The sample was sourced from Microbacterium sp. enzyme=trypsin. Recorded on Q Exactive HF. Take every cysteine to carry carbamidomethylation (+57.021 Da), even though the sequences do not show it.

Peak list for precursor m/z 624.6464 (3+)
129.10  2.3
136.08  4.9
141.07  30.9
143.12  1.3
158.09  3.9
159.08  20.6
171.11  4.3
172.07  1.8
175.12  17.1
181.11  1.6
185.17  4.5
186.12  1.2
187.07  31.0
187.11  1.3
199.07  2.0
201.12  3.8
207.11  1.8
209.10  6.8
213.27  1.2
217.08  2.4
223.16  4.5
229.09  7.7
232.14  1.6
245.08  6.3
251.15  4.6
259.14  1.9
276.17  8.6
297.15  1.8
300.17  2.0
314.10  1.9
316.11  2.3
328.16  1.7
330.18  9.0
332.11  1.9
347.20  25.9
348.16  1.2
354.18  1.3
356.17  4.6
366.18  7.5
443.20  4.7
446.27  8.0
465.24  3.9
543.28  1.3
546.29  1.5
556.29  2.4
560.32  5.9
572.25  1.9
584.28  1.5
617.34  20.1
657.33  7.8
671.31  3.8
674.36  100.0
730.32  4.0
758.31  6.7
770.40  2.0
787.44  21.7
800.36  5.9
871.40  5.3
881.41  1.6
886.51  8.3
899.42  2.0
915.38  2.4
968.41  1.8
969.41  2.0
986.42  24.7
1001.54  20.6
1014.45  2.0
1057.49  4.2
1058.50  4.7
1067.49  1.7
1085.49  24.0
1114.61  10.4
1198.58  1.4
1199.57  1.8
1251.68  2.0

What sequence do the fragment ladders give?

The precursor's neutral mass is 1870.917 Da, given m/z 624.6464 and charge 3+.

y ladder as read from the C-terminus, with water plus a proton (19.018) as the base:
y1 175.12: +156.10 = R
y2 276.17: +101.05 = T
y3 347.20: +71.03 = A
y4 446.27: +99.07 = V
y5 560.32: +114.05 = N
y6 617.34: +57.02 = G
y7 674.36: +57.02 = G
y8 787.44: +113.08 = L/I
y9 886.51: +99.07 = V
y10 1001.54: +115.03 = D
y12 1251.68: +250.14 = a mass that would fit H + L/I
Beyond the last y ion, up to the whole peptide (MH+): 620.24 = a gap that this step does not resolve

b series from the N-terminal end, starting value H+ (1.007):
b ion 187.07: +186.06 = a mass that would fit W, or A + D, or E + G
b ion 316.11: +129.04 = E
b ion 758.31: +442.20 = a gap that this step does not resolve
b ion 871.40: +113.09 = L/I
b ion 986.42: +115.02 = D
b ion 1085.49: +99.07 = V
b ion 1198.58: +113.09 = L/I

Joining the ladders at b 316.11 and y 1251.68: 305.14 = a gap that this step does not resolve
Joining the ladders at b 758.31 and y 1251.68: 137.06 = H

So far the sequence reads (186.06 Da)E(305.14 Da)HLDVLGGNVATR, with masses in place of the unread parts. Read L as L or I.

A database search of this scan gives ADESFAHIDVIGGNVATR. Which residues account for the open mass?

- AD: calculated 186.064, observed 186.06
- SFA: calculated 305.138, observed 305.14
The whole peptide comes to 1870.917 Da, against 1870.917 measured.

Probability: 99%
Assigned peaks: 175.12 is y1 +R, 276.17 is y2 +T, 347.20 is y3 +A, 446.27 is y4 +V, 560.32 is y5 +N, 617.34 is y6 +G, 674.36 is y7 +G, 787.44 is y8 +I, 886.51 is y9 +V, 1001.54 is y10 +D, 1251.68 is y12 +HI, 187.07 is b2 +AD, 316.11 is b3 +E, 758.31 is b7, 871.40 is b8 +I, 986.42 is b9 +D, 1085.49 is b10 +V, 1198.58 is b11 +I, 158.09 is y1-NH3, 259.14 is y2-NH3, 330.18 is y3-NH3, 300.17 is y6-H2O++, 657.33 is y7-NH3, 770.40 is y15-NH3++, 968.41 is b9-H2O, 159.08 is a2, 730.32 is a7, 1057.49 is a10, 143.12 is internal-IG-CO, 171.11 is internal-IG, 172.07 is internal-GN, 181.11 is internal-AH-CO, 199.07 is internal-ES-H2O, 209.10 is internal-AH, 217.08 is internal-ES, 223.16 is internal-HI-CO, 229.09 is internal-GGN, 245.08 is internal-DE, 251.15 is internal-HI, 314.10 is internal-DES-H2O, 328.16 is internal-GGNV, 332.11 is internal-DES, 356.17 is internal-FAH, 366.18 is internal-HID, 443.20 is internal-SFAH, 465.24 is internal-HIDV, 969.41 is b9-H2O iso1, 1058.50 is a10 iso1